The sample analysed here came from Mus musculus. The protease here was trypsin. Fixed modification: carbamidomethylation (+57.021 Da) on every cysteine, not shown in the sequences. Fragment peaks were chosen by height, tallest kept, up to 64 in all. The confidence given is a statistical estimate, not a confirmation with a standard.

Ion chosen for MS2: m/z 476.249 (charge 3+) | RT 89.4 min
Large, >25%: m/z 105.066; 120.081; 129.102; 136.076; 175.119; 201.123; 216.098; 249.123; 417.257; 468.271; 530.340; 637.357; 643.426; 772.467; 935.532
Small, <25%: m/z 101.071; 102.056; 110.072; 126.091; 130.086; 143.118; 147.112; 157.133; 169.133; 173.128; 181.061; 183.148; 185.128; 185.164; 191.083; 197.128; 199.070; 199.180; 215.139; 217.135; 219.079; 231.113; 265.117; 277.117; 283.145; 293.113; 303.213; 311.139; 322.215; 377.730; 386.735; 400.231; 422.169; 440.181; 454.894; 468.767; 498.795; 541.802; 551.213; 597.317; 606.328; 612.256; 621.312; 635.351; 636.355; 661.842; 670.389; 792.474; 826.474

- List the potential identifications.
  1) SQEFYELLNKR, 99%

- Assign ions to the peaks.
  175.119 y1 | 303.213 y2 | 417.257 y3 | 530.340 y4 | 643.426 y5 | 322.215 y5++ | 772.467 y6 | 386.735 y6++ | 935.532 y7 | 468.271 y7++ | 541.802 y8++ | 606.328 y9++ | 216.098 b2 | 400.231 y3-NH3 | 377.730 y6-H2O++ | 597.317 y9-H2O++ | 661.842 y10-NH3++ | 199.070 b2-NH3 | 249.123 int EF-CO | 265.117 int YE-CO | 277.117 int EF | 283.145 int FY-CO | 293.113 int YE | 311.139 int FY | 422.169 int EFY-H2O | 440.181 int EFY | 101.071 immonium Q | 102.056 immonium E | 120.081 immonium F | 136.076 immonium Y

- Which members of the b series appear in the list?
  b2.

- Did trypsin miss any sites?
  Cleavage did not occur after K10; the total is 1.

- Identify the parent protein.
  Iodotyrosine deiodinase 1 (Iyd, Q9DCX8), residues 86 to 96.

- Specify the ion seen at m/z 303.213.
  m/z 303.213 = y2; the last 2 residues (KR), charge 1+.